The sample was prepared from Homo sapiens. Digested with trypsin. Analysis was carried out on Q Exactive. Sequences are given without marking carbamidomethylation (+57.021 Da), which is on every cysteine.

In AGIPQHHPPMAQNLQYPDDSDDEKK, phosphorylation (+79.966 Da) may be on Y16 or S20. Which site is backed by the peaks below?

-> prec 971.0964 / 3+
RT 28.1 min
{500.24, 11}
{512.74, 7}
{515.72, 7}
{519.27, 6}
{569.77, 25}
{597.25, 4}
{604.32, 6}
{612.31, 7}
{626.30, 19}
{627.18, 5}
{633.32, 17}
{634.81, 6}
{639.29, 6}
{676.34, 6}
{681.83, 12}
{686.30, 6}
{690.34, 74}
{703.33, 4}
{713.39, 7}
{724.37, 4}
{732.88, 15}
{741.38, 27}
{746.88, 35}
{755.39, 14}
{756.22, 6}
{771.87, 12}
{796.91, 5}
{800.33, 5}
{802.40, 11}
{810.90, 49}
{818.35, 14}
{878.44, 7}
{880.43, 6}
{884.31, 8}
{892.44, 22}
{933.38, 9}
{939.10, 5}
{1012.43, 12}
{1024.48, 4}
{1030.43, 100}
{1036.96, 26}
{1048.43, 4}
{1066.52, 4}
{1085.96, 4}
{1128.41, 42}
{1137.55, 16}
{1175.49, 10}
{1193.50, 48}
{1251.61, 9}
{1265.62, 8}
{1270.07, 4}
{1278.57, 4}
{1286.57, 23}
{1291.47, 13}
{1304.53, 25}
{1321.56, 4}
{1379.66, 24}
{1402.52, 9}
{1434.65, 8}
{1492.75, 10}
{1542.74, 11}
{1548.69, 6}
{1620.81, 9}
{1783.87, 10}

Ion evidence (b16²⁺ at 892.44, y9 at 1128.41 and b16 at 1783.87) fits S20, not Y16. S20 is the modified position, so the peptide reads AGIPQHHPPMAQNLQYPDDS[+79.9663]DDEKK.

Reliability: 99%
Peak labels: 1030.43 = y9-H3PO4, 690.34 = b13²⁺, 810.90 = b15²⁺, 1193.50 = y10-H3PO4, 1128.41 = y9, 746.88 = b14²⁺, 741.38 = b7, 1036.96 = y18-H3PO4²⁺, 1379.66 = b13, 1286.57 = y22-H3PO4²⁺, 892.44 = b16²⁺, 633.32 = b12²⁺, 1137.55 = b11, 818.35 = y7-H3PO4, 1291.47 = y10, 681.83 = b13-NH3²⁺, 802.40 = b15-NH3²⁺, 500.24 = internal PQHH, 1783.87 = b16, 1492.75 = b14, 1402.52 = y11-NH3, 1620.81 = b15, 933.38 = y8-H3PO4, 1434.65 = y12-H3PO4, 1265.62 = b12, 713.39 = a7, 515.72 = y9-H3PO4²⁺, 639.29 = internal PPMAQN, 519.27 = y4, 604.32 = b6, 1548.69 = y13-H3PO4, 1270.07 = b23-H3PO4²⁺, 703.33 = y6-H3PO4, 1066.52 = b10, 597.25 = y10-H3PO4²⁺, 1085.96 = y18²⁺, 1321.56 = y11-H3PO4